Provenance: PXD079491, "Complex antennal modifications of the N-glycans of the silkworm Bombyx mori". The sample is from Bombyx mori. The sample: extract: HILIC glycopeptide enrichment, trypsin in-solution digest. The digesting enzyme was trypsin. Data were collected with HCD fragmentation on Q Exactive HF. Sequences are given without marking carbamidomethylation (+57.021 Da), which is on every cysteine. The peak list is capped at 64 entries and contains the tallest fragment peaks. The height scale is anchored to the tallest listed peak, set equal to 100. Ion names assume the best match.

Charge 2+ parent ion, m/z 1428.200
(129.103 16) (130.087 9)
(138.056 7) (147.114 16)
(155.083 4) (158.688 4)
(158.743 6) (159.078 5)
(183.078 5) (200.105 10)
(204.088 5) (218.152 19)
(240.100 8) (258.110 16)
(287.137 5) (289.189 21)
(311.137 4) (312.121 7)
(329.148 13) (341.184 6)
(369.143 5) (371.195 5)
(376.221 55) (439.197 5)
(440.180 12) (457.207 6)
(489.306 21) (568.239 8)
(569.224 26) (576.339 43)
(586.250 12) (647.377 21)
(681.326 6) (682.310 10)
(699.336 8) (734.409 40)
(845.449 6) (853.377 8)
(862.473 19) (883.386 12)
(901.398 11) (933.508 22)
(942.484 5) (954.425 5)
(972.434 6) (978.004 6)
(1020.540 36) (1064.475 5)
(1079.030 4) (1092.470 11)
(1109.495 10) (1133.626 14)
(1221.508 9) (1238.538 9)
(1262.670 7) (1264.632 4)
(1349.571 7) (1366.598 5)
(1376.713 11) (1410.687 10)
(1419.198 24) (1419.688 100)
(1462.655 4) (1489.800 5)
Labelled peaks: 129.103 [y1-H2O]; 130.087 [y1-NH3]; 147.114 [y1]; 159.078 [int. SA]; 183.078 [b2-NH3]; 200.105 [b2]; 218.152 [y2]; 240.100 [int. EQ-H2O]; 258.110 [int. EQ]; 287.137 [int. SAQ]; 289.189 [y3]; 311.137 [b3-H2O]; 312.121 [b3-NH3]; 329.148 [b3]; 371.195 [int. QEL]; 376.221 [y4]; 439.197 [b4-H2O]; 440.180 [b4-NH3]; 457.207 [b4]; 489.306 [y5]; 568.239 [b5-H2O]; 569.224 [b5-NH3]; 576.339 [y6]; 586.250 [b5]; 647.377 [y7]; 681.326 [b6-H2O]; 682.310 [b6-NH3]; 699.336 [b6]; 734.409 [y8]; 845.449 [y9-NH3]; 853.377 [b15-NH3 2+]; 862.473 [y9]; 883.386 [b8-H2O]; 901.398 [b8]; 933.508 [y10]; 942.484 [y18 2+]; 954.425 [b9-H2O]; 972.434 [b9]; 978.004 [y19 2+]; 1020.540 [y11]; 1079.030 [y21 2+]; 1092.470 [b10-NH3]; 1109.495 [b10]; 1133.626 [y12]; 1221.508 [b11-NH3]; 1238.538 [b11]; 1262.670 [y13]; 1349.571 [b12-NH3]; 1366.598 [b12]; 1376.713 [y14]; 1419.198 [p-H2O 2+]; 1419.688 [p-NH3 2+]; 1462.655 [b13-NH3]; 1489.800 [y15]
Candidates, best first:
- QAEQELSDAHEQLNELSAQSASLSAAK [0.99]
Elemental formula: C117H191N35O48
Calculated monoisotopic mass: 2854.3581 Da
Bond coverage: 24 of 26
Measured neutral mass: 2854.385 Da
Residues whose order the peaks leave open: Q1-A2, S7-D8